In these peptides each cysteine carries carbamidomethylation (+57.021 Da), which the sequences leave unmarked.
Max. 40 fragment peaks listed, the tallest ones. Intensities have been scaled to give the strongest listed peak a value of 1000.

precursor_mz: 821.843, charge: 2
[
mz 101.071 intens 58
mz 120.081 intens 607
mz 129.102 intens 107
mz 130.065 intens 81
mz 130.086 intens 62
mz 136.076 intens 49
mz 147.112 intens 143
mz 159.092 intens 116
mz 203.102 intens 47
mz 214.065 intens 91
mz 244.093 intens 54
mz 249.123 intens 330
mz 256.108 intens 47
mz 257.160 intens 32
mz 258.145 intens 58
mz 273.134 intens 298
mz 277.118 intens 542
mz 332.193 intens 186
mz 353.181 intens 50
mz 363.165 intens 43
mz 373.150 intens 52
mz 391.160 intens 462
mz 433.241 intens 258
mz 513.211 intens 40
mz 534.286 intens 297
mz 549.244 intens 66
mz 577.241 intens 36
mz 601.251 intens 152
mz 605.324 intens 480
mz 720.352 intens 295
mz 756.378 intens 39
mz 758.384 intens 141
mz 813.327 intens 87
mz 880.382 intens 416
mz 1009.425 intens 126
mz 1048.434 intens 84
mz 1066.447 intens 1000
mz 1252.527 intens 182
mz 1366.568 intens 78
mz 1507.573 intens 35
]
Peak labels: y(1) 147.11 | y(3) 332.19 | y(4) 433.24 | y(5) 534.29 | y(6) 605.32 | y(7) 720.35 | y(8) 880.38 | y(9) 1009.43 | y(10) 1066.45 | y(11) 1252.53 | y(12) 1366.57 | b(2) 277.12 | b(3) 391.16 | b(4) 577.24 | y(1)-H2O 129.10 | y(1)-NH3 130.09 | y(2)-H2O 257.16 | y(2)-NH3 258.15 | y(10)-H2O 1048.43 | b(3)-H2O 373.15 | a(2) 249.12 | a(3) 363.17 | a(4) 549.24 | p-NH3++ 813.33 | int TT 203.10 | int EN 244.09 | immonium Q 101.07 | immonium F 120.08 | immonium W 159.09
Match: FENWGECN[Deamidated]ATTGQK
Assignment confidence: 99%
Chemical formula: C69H99N19O26S
Monoisotopic mass: 1641.6729 Da
Share of listed intensity explained: 86%
Measured neutral mass: 1641.671 Da

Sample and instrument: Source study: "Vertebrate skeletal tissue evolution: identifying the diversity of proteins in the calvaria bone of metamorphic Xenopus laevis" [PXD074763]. Material from Xenopus laevis was analysed. Recorded for this sample: material: calvaria bone (frontoparietal); time: stage NF60 (metamorphic tadpole). Enzymatic digestion was performed using trypsin. Instrument used: Q Exactive HF-X. Peaks come from MaxQuant's processed lists, in which most multiply charged fragments are given as 1+.